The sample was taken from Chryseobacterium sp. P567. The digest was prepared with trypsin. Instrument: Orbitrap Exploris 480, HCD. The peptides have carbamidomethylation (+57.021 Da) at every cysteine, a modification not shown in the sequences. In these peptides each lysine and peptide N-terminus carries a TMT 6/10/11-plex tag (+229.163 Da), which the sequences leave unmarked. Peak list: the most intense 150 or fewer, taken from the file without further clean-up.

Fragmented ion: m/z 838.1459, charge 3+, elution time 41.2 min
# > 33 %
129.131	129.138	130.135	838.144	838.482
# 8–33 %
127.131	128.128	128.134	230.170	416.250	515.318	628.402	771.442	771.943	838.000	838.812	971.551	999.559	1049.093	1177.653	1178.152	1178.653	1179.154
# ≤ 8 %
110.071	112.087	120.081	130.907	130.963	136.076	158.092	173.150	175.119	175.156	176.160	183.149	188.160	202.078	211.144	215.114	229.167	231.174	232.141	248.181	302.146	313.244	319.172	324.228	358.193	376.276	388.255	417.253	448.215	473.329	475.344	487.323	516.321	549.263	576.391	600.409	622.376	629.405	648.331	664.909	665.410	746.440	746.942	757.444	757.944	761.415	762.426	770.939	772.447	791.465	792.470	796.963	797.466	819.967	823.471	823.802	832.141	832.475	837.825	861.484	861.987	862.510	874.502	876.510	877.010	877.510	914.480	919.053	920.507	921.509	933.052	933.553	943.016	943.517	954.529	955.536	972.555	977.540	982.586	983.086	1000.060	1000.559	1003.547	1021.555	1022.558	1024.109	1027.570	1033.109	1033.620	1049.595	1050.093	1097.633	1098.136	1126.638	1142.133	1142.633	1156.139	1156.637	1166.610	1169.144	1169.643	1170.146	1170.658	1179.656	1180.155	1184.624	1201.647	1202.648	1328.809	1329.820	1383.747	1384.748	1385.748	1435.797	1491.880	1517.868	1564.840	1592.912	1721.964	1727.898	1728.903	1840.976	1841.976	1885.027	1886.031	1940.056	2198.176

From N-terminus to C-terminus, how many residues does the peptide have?
17 residues in total.

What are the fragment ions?
  112.087 imm. R-NH3
  127.131 reporter ion
  128.128 reporter ion
  128.134 reporter ion
  129.131 reporter ion
  129.138 reporter ion
  130.135 reporter ion
  136.076 imm. Y
  158.092 y1-NH3
  175.119 y1
  183.149 internal PL-CO
  211.144 internal PL
  215.114 y2-NH3
  230.170 tag ion
  231.174 tag ion iso1
  232.141 y2
  302.146 y3-NH3
  319.172 y3
  324.228 internal PLI
  388.255 a1
  416.250 b1
  417.253 b1 iso1
  448.215 y4
  487.323 a2
  515.318 b2
  516.321 b2 iso1
  549.263 y5
  600.409 a3
  622.376 internal TYK
  628.402 b3
  629.405 b3 iso1
  648.331 y6
  664.909 y10²⁺
  665.410 y10²⁺ iso1
  746.440 y11²⁺
  746.942 y11²⁺ iso1
  761.415 y7
  771.442 b8²⁺
  771.943 b8²⁺ iso1
  772.447 b8²⁺ iso2
  791.465 b4
  792.470 b4 iso1
  796.963 y12²⁺
  797.466 y12²⁺ iso1
  819.967 b9²⁺
  832.141 p-H2O³⁺
  832.475 p-H2O³⁺ iso1
  838.144 p³⁺
  838.482 p³⁺ iso1
  838.812 p³⁺ iso2
  861.484 y13²⁺
  861.987 y13²⁺ iso1
  874.502 y8
  876.510 b10²⁺
  877.010 b10²⁺ iso1
  877.510 b10²⁺ iso2
  920.507 b5
  921.509 b5 iso1
  933.052 b11²⁺
  933.553 b11²⁺ iso1
  943.016 y14²⁺
  943.517 y14²⁺ iso1
  954.529 y9-NH3
  955.536 y9-NH3 iso1
  971.551 y9
  972.555 y9 iso1
  982.586 b12²⁺
  983.086 b12²⁺ iso1
  999.559 y15²⁺
  1000.060 y15²⁺ iso1
  1000.559 y15²⁺ iso2
  1003.547 b6-H2O
  1021.555 b6
  1022.558 b6 iso1
  1024.109 b13-H2O²⁺
  1033.109 b13²⁺
  1033.620 b13²⁺ iso1
  1049.093 y16²⁺
  1049.595 y16²⁺ iso1
  1050.093 y16²⁺ iso2
  1097.633 b14²⁺
  1098.136 b14²⁺ iso1
  1166.610 b7-H2O
  1184.624 b7
  1328.809 y10
  1329.820 y10 iso1
  1491.880 y11
  1592.912 y12
  1721.964 y13
  1885.027 y14
  1886.031 y14 iso1

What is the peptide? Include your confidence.
* WVIYETYKPLIVTESGR (prob. 99%)